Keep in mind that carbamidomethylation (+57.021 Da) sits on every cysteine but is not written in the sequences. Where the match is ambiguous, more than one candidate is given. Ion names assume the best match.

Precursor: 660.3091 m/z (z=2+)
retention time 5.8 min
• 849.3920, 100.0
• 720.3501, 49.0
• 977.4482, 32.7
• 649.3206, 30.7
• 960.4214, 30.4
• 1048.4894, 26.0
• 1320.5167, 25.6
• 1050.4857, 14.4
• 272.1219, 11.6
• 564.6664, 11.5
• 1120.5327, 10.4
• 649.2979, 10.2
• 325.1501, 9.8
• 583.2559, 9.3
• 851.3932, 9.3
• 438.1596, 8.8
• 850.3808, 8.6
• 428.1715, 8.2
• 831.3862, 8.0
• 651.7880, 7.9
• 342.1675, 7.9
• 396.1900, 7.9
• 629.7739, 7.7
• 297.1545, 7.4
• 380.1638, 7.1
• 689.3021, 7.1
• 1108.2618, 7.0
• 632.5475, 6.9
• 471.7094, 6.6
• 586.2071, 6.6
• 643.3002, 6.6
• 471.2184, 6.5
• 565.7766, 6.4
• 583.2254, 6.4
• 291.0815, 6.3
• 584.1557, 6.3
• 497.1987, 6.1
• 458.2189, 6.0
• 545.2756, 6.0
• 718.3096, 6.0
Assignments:
m/z 649.32: y7
m/z 720.35: y8
m/z 849.39: y9
m/z 977.45: y10
m/z 1048.49: y11
m/z 272.12: b3
m/z 471.22: b5
m/z 831.39: y9-H2O
m/z 960.42: y10-NH3
m/z 325.15: b4-H2O
m/z 651.79: prec-NH3²⁺
Putative peptide: EAAAQEAGTDTAGK
Match confidence: highly likely
Mods: none
Intensity explained: 56%
Source protein: Formin like 1 (FMNL1, F1MGX4)
Location: 1030-1043
Taxon: Bos taurus
Order not shown by the fragments: E1-A3, G8-K14

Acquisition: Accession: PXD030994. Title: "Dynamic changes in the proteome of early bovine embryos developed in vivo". The sample was taken from Bos taurus. The study follows proteome changes across preimplantation development of bovine embryos produced in vivo in superovulated, inseminated donor cows. Pools of embryos at successive stages (8-12 cell, morula, compact morula, blastocyst in these runs) were compared by label-free spectral counting, with pairwise comparisons between consecutive stages. Recorded for this sample: strain: Holstein (donor dams); material: pooled embryos; setting: developed in vivo; time: blastocyst. Enzyme used for proteolysis: trypsin. The experiment used timsTOF Pro as its mass spectrometer.